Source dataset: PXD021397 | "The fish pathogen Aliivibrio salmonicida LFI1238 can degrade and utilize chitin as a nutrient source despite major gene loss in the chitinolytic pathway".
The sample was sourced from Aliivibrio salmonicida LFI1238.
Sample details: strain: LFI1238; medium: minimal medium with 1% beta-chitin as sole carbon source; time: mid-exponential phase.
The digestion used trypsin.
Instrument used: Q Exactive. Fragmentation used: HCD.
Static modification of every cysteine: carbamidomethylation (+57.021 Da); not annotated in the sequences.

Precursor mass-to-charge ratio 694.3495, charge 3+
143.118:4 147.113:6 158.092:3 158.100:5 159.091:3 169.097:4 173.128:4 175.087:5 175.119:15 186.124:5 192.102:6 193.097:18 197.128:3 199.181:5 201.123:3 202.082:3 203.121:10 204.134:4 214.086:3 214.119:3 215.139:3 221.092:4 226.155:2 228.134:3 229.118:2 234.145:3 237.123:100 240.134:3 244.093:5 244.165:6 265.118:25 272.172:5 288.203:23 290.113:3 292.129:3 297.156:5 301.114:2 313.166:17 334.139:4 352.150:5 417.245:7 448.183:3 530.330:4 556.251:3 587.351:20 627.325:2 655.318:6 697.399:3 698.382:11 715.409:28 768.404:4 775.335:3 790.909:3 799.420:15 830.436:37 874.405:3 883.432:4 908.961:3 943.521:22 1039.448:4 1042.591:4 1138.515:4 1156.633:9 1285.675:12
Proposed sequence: TYSNW(+15.99)KENVIDQGIEIR
Confidence: more likely than not, 65%
Observed mass: 2080.027 Da
Annotation:
143.118 4 n/a
147.113 6 n/a
158.092 3 y1-17
158.100 5 n/a
159.091 3 imm(W)
169.097 4 n/a
173.128 4 n/a
175.087 5 n/a
175.119 15 y1
186.124 5 int NV-28
192.102 6 n/a
193.097 18 n/a
197.128 3 n/a
199.181 5 n/a
201.123 3 int ID-28
202.082 3 int SN
203.121 10 n/a
204.134 4 n/a
214.086 3 n/a
214.119 3 int NV
215.139 3 n/a
221.092 4 n/a
226.155 2 n/a
228.134 3 n/a
229.118 2 int ID
234.145 3 n/a
237.123 100 a2
240.134 3 n/a
244.093 5 int EN
244.165 6 n/a
265.118 25 b2
272.172 5 n/a
288.203 23 y2
290.113 3 n/a
292.129 3 n/a
297.156 5 n/a
301.114 2 int DQG
313.166 17 n/a
334.139 4 b3-18
352.150 5 b3
417.245 7 y3
448.183 3 b4-18
530.330 4 y4
556.251 3 n/a
587.351 20 y5
627.325 2 n/a
655.318 6 n/a
697.399 3 y6-18
698.382 11 y6-17
715.409 28 y6
768.404 4 n/a
775.335 3 n/a
790.909 3 n/a
799.420 15 y13-18^2
830.436 37 y7
874.405 3 n/a
883.432 4 n/a
908.961 3 y15^2
943.521 22 y8
1039.448 4 b8
1042.591 4 y9
1138.515 4 b9
1156.633 9 y10
1285.675 12 y11